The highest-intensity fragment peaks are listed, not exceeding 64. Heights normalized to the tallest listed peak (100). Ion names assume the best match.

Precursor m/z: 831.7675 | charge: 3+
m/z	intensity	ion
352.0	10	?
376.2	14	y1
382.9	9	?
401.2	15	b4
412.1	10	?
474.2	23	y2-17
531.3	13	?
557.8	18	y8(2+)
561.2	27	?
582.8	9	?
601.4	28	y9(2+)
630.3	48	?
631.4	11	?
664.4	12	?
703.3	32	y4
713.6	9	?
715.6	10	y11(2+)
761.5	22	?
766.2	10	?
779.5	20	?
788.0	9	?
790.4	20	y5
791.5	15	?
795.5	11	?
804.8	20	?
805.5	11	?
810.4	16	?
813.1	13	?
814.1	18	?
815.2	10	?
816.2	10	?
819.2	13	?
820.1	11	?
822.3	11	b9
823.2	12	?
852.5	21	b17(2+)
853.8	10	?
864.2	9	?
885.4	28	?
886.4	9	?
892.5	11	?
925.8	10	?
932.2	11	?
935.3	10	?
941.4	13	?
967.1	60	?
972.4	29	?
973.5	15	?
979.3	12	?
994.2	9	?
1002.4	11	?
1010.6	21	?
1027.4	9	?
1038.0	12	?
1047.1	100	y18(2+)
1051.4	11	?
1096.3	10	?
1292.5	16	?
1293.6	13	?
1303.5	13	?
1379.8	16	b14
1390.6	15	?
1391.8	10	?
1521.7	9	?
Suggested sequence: ETAVPGPLGIEDISPNLSPDDK[TMT6plex]
Certainty: good, 90%
Molecular formula: C106[13C]4H178N25[15N]O39
Calculated mass: 2492.2849 Da
Mass error: -1.7 ppm
Matched intensity: 29%
Bonds covered: 8 of 21
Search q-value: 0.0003
Protein: TP53-binding protein 1 (TP53BP1, Q12888)
Protein positions: 1413-1434
Species: Homo sapiens
Stretches of unproven order: E1-V4, P5-G9, I10-E11, D12-I13, P15-L17, P19-D21

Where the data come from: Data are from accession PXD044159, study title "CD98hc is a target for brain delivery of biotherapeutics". Taxonomy: Homo sapiens. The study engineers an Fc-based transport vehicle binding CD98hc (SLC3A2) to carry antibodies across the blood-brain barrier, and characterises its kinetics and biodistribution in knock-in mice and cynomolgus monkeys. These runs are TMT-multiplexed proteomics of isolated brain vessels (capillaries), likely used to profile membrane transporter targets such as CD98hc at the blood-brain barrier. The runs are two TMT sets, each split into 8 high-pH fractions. Proteins were proteolysed with trypsin. Acquisition: CID on Orbitrap Fusion. The fragment scans are low resolution (about ±0.5 m/z).